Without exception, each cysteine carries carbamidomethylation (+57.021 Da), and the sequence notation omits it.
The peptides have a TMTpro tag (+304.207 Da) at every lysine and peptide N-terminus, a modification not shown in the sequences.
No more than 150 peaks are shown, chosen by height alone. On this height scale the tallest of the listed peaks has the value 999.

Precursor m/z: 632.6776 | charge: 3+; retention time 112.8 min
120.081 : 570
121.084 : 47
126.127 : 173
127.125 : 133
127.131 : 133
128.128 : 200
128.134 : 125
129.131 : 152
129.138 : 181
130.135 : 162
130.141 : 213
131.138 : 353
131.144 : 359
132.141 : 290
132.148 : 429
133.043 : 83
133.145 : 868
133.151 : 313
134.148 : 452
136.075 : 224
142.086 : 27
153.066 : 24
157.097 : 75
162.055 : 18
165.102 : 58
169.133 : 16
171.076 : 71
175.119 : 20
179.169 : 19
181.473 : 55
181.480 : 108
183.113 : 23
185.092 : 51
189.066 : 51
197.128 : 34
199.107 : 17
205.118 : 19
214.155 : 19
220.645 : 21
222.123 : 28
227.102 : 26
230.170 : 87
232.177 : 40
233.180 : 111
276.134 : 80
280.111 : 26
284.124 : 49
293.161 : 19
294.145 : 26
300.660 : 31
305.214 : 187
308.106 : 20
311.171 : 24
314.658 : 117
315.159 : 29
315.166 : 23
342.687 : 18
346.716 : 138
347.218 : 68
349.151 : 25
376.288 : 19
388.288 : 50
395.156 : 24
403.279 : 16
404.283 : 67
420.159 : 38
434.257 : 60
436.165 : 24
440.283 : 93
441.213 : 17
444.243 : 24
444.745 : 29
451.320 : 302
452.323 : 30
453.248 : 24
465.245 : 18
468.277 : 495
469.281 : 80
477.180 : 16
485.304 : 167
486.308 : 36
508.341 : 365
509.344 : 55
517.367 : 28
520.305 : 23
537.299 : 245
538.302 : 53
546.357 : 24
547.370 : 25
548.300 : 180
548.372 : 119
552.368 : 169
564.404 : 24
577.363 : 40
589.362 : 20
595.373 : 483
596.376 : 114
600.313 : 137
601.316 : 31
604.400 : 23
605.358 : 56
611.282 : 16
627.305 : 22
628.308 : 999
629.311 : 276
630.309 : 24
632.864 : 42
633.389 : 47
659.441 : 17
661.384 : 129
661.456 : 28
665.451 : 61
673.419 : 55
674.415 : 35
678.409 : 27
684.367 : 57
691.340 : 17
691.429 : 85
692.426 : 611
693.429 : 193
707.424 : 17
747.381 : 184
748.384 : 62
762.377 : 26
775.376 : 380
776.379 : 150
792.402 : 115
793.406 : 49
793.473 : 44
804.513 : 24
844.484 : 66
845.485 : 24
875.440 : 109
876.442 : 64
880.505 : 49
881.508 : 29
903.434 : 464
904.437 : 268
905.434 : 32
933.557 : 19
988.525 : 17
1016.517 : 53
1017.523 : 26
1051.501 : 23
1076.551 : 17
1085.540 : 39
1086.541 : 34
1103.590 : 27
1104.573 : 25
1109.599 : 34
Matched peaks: 451.320 is y1, 508.341 is y2, 595.373 is y3, 692.426 is y4, 346.716 is y4++, 793.473 is y5, 880.505 is y6, 468.277 is b1, 628.308 is b2, 775.376 is b3, 903.434 is b4, 1016.517 is b5, 577.363 is y3-H2O, 674.415 is y4-H2O, 1085.540 is b6-H2O, 440.283 is a1, 600.313 is a2, 747.381 is a3, 875.440 is a4, 988.525 is a5, 157.097 is int(PS-CO), 185.092 is int(PS), 199.107 is int(TP), 276.134 is int(FQ), 280.111 is int(CF-CO), 308.106 is int(CF), 436.165 is int(CFQ), 120.081 is imm F, 133.043 is imm C(cam), 136.075 is imm Y, 305.214 is tag ion, 126.127 is tag reporter, 127.125 is tag reporter, 127.131 is tag reporter, 128.128 is tag reporter, 128.134 is tag reporter, 129.131 is tag reporter, 129.138 is tag reporter, 130.135 is tag reporter, 130.141 is tag reporter, 131.138 is tag reporter, 131.144 is tag reporter, 132.141 is tag reporter, 132.148 is tag reporter, 133.145 is tag reporter, 133.151 is tag reporter, 134.148 is tag reporter, 121.084 is imm F 13C, 347.218 is y4++ 13C, 452.323 is y1 13C, 469.281 is b1 13C, 509.344 is y2 13C, 596.376 is y3 13C, 601.316 is a2 13C, 629.311 is b2 13C, 630.309 is b2 13C2, 693.429 is y4 13C, 748.384 is a3 13C, 776.379 is b3 13C, 876.442 is a4 13C, 881.508 is y6 13C, 904.437 is b4 13C, 905.434 is b4 13C2, 1017.523 is b5 13C, 1086.541 is b6-H2O 13C
Likeliest peptide: YCFQISTPSGK
P(correct): 99%
Chemical formula: C73[13C]14H136N16[15N]4O24S | Calculated monoisotopic mass: 1895.0108 Da | Precursor mass error: +0.1 ppm | Share of listed intensity explained: 76% | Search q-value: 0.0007 | Species: Mus musculus | Precursor neutral mass: 1895.011 Da

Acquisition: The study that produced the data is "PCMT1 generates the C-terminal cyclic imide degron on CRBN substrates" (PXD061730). Species listed for the study: Homo sapiens and Mus musculus. For digestion, trypsin was used. Tandem mass spectra were obtained on Orbitrap Eclipse by means of HCD fragmentation.